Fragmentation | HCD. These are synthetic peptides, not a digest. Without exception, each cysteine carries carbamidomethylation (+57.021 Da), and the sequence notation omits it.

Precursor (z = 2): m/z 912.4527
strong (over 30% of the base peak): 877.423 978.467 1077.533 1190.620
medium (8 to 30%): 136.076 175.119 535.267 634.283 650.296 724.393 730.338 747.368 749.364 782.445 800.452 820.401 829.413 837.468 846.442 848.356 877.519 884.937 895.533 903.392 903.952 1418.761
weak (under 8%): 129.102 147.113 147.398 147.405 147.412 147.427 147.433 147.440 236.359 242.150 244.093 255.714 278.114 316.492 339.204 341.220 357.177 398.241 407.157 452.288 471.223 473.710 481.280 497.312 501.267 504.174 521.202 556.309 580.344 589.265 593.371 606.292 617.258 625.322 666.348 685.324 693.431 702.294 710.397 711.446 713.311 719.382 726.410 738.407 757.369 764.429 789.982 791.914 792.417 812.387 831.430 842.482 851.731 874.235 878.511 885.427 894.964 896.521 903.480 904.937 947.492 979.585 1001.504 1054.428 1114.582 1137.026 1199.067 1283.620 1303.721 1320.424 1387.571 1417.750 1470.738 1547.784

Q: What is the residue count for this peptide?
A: 16 amino acid residues.

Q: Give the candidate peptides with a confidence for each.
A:
* YNENLLVTGAVDCSLR (0.99)

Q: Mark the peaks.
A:
- 175.119: y1 +R
- 535.267: y4 +CSL
- 650.296: y5 +D
- 749.364: y6 +V
- 820.401: y7 +A
- 877.423: y8 +G
- 978.467: y9 +T
- 1077.533: y10 +V
- 1190.620: y11 +L
- 1303.721: y12 +L
- 1417.750: y13 +N
- 278.114: b2 +YN
- 407.157: b3 +E
- 521.202: b4 +N
- 634.283: b5 +L
- 747.368: b6 +L
- 846.442: b7 +V
- 947.492: b8 +T
- 504.174: b4-NH3
- 617.258: b5-NH3
- 730.338: b6-NH3
- 829.413: b7-NH3
- 606.292: a5
- 903.952: prec-NH3++
- 244.093: int. NE
- 341.220: int. NLL
- 357.177: int. ENL
- 471.223: int. NENL
- 136.076: Y immonium
- 1418.761: y13 iso1